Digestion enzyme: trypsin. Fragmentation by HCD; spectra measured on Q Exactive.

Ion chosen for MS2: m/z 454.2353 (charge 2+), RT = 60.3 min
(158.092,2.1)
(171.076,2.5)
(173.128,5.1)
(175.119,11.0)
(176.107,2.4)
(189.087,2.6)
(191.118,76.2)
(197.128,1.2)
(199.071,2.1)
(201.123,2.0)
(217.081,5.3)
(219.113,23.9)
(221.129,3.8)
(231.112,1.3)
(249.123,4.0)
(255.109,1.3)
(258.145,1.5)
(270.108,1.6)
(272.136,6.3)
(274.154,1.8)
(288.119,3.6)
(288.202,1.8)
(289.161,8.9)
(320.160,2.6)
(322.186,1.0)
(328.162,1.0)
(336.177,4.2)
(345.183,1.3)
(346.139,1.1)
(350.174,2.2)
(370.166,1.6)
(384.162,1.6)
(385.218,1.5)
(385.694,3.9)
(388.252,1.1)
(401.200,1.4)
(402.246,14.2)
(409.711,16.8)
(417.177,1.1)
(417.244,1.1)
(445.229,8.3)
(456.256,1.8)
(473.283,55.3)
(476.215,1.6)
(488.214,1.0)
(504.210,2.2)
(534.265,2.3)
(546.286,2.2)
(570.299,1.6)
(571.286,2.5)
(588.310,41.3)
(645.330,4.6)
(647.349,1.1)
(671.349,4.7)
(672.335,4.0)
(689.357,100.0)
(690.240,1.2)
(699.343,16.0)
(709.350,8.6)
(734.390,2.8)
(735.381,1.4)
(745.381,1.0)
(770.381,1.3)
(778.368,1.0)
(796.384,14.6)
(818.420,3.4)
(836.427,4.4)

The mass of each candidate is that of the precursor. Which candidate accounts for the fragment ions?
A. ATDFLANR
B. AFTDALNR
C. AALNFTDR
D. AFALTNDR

The answer is AFTDALNR, option B. How many b and y ions does each candidate match? 6 for A, 10 for B, 2 for C and 5 for D.

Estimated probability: 99%
Marked peaks:
- 689.357: y(6)
- 191.118: a(2)
- 473.283: y(4)
- 588.310: y(5)
- 219.113: b(2)
- 409.711: y(7)-H2O^2+
- 402.246: y(3)
- 175.119: y(1)
- 289.161: y(2)
- 445.229: prec-H2O^2+
- 272.136: y(2)-NH3
- 217.081: int. TD
- 671.349: y(6)-H2O
- 836.427: y(7)
- 336.177: y(6)-H2O^2+
- 249.123: int. FT
- 672.335: y(6)-NH3
- 221.129: int. FT-CO
- 288.119: int. TDA
- 818.420: y(7)-H2O
- 189.087: int. TD-CO
- 320.160: b(3)
- 571.286: y(5)-NH3
- 199.071: int. TD-H2O
- 158.092: y(1)-NH3
- 456.256: y(4)-NH3
- 570.299: y(5)-H2O
- 270.108: int. TDA-H2O
- 385.218: y(3)-NH3
- 401.200: int. TDAL
- 231.112: int. FT-H2O
- 345.183: y(6)^2+
- 417.177: b(4)-H2O
- 488.214: b(5)-H2O